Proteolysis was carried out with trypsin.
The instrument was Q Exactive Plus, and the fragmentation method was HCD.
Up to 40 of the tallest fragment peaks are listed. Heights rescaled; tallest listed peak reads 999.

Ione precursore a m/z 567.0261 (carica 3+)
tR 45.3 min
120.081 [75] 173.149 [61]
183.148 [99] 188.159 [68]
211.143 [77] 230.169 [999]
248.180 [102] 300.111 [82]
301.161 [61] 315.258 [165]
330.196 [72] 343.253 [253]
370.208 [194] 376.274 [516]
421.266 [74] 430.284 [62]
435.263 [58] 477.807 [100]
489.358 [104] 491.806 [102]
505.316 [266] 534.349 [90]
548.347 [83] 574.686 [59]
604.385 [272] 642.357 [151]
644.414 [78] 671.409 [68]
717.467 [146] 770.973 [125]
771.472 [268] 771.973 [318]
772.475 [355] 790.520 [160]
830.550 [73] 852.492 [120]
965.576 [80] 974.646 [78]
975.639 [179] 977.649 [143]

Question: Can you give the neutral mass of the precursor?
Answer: The m/z less the proton mass (1.00728), all multiplied by 3, is 1698.056 Da.

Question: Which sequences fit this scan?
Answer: [+229.1629]-IC[+57.0215]RPLLIVEK[+229.1629] (99%)

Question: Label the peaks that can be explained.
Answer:
| m/z | ion |
|---|---|
| 230.169 | cleaved tag |
| 315.258 | a1+ |
| 330.196 | b3++ |
| 343.253 | b1+ |
| 370.208 | b4-NH3++ |
| 376.274 | y1+ |
| 435.263 | b5++ |
| 491.806 | b6++ |
| 505.316 | y2+ |
| 548.347 | b7++ |
| 604.385 | y3+ |
| 642.357 | b3-NH3+ |
| 717.467 | y4+ |
| 830.550 | y5+ |
| 852.492 | b5-NH3+ |
| 965.576 | b6-NH3+ |